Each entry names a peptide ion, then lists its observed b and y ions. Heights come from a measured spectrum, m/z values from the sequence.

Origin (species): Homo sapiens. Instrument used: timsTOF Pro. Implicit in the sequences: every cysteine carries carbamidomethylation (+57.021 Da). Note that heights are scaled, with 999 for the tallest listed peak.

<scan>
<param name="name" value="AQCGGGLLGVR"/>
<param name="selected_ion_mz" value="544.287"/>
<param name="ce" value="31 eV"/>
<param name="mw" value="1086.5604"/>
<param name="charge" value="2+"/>
<Mz>331.209 557.377 614.398 671.420 728.441 888.472</Mz>
<height>475 433 433 391 752 999</height>
<ann>"y3+" "y5+" "y6+" "y7+" "y8+" "y9+"</ann>
</scan>

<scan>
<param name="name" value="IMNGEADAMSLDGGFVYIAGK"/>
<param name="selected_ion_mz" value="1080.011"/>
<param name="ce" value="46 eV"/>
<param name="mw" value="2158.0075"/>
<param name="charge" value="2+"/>
<Mz>204.134 245.132 275.171 359.175 388.255 416.196 545.239 551.319 616.276 650.387 731.303 797.456 802.340 854.477 911.499 933.380 1020.412 1026.526 1133.497 1139.609 1226.642 1248.524 1305.545 1357.682 1362.566 1428.719 1509.635 1543.746 1608.703</Mz>
<height>418 474 457 346 739 222 500 999 619 529 393 371 978 256 653 226 414 243 397 423 269 423 94 243 551 248 389 235 354</height>
<ann>"y2+" "b2+" "y3+" "b3+" "y4+" "b4+" "b5+" "y5+" "b6+" "y6+" "b7+" "y7+" "b8+" "y8+" "y9+" "b9+" "b10+" "y10+" "b11+" "y11+" "y12+" "b12+" "b13+" "y13+" "b14+" "y14+" "b15+" "y15+" "b16+"</ann>
</scan>

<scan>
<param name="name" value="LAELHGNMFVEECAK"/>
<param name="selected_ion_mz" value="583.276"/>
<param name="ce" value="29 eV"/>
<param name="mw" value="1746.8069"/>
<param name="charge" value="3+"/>
<Mz>378.181 636.266 661.287 717.829 735.334 735.378 866.419 882.403 1370.641</Mz>
<height>545 581 723 687 588 999 623 595 623</height>
<ann>"y3+" "y5+" "y11++" "y12++" "y6+" "b7+" "b8+" "y7+" "b12+"</ann>
</scan>

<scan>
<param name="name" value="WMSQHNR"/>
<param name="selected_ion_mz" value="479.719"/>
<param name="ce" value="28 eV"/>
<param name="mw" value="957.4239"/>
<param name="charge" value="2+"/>
<Mz>289.162 426.221 554.279 641.311 670.277 772.352</Mz>
<height>433 386 422 999 165 301</height>
<ann>"y2+" "y3+" "y4+" "y5+" "b5+" "y6+"</ann>
</scan>

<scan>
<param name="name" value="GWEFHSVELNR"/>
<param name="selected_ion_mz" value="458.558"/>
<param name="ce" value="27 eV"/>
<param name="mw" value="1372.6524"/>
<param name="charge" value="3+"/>
<Mz>244.108 289.162 402.246 427.728 501.262 531.289 565.783 600.278 630.357 717.389 854.448</Mz>
<height>585 642 666 999 623 442 500 528 590 866 376</height>
<ann>"b2+" "y2+" "y3+" "y7++" "y8++" "y4+" "y9++" "b10++" "y5+" "y6+" "y7+"</ann>
</scan>

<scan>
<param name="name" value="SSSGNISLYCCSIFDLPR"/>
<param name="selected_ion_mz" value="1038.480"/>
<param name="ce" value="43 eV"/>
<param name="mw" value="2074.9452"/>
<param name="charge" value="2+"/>
<Mz>272.172 385.256 433.168 500.283 546.252 633.284 647.351 746.368 760.435 847.467 1167.529 1229.493 1330.592 1443.676 1643.792</Mz>
<height>516 387 457 999 817 569 360 333 360 414 387 252 398 134 226</height>
<ann>"y2+" "y3+" "b5+" "y4+" "b6+" "b7+" "y5+" "b8+" "y6+" "y7+" "y9+" "b11+" "y10+" "y11+" "y13+"</ann>
</scan>

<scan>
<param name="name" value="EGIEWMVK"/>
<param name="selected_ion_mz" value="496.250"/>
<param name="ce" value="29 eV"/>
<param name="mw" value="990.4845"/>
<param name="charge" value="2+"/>
<Mz>246.181 377.222 563.301 692.344 862.449</Mz>
<height>703 264 999 703 448</height>
<ann>"y2+" "y3+" "y4+" "y5+" "y7+"</ann>
</scan>

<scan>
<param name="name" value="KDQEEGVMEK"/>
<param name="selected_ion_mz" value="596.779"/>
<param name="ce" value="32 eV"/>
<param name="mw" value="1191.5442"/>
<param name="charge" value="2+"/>
<Mz>276.155 563.286 630.273 687.294 692.328 821.371 917.403 949.430 1064.456</Mz>
<height>216 474 402 999 242 433 386 196 407</height>
<ann>"y2+" "y5+" "b5+" "b6+" "y6+" "y7+" "b8+" "y8+" "y9+"</ann>
</scan>

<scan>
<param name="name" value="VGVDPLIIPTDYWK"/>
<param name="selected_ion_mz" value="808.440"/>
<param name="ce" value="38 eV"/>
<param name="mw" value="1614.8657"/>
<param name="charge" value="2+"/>
<Mz>371.193 468.245 496.255 581.329 694.413 712.330 807.497 809.383 904.550 922.467 1035.551 1245.688</Mz>
<height>951 894 533 904 105 723 761 999 580 980 771 904</height>
<ann>"b4+" "b5+" "y3+" "b6+" "b7+" "y5+" "b8+" "y6+" "b9+" "y7+" "y8+" "y10+"</ann>
</scan>

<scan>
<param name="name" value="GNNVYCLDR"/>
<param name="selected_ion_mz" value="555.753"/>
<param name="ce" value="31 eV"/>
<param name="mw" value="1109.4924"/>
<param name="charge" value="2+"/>
<Mz>286.115 290.146 385.183 403.230 548.246 563.261 726.324 825.392 939.435</Mz>
<height>146 132 104 109 91 595 999 251 200</height>
<ann>"b3+" "y2+" "b4+" "y3+" "b5+" "y4+" "y5+" "y6+" "y7+"</ann>
</scan>

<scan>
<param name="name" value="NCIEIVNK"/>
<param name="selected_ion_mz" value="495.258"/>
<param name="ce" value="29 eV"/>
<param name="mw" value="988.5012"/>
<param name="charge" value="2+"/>
<Mz>261.156 275.081 360.224 388.165 473.308 517.208 602.351 715.435 875.466</Mz>
<height>289 350 292 202 170 193 999 357 125</height>
<ann>"y2+" "b2+" "y3+" "b3+" "y4+" "b4+" "y5+" "y6+" "y7+"</ann>
</scan>